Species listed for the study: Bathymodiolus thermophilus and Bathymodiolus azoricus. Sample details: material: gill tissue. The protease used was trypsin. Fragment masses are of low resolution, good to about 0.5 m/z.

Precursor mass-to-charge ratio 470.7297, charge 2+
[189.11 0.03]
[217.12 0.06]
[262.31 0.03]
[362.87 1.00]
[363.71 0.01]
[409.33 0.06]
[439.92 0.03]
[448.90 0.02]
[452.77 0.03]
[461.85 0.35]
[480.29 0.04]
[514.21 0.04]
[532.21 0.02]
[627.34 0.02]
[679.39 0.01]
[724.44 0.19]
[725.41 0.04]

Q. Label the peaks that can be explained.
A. 262.31 [y2+ +SR]; 409.33 [y3+ +F]; 480.29 [y4+ +A]; 627.34 [y5+ +F]; 724.44 [y6+ +P]; 362.87 [y6++]; 217.12 [b2+ +DT]; 532.21 [b5+ +PFA]; 679.39 [b6+ +F]; 514.21 [b5-H2O+]; 189.11 [a2+]; 461.85 [prec-H2O++]; 725.41 [y6+ isotope]

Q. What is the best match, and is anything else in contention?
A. DTPFAFSR (confidence 99%)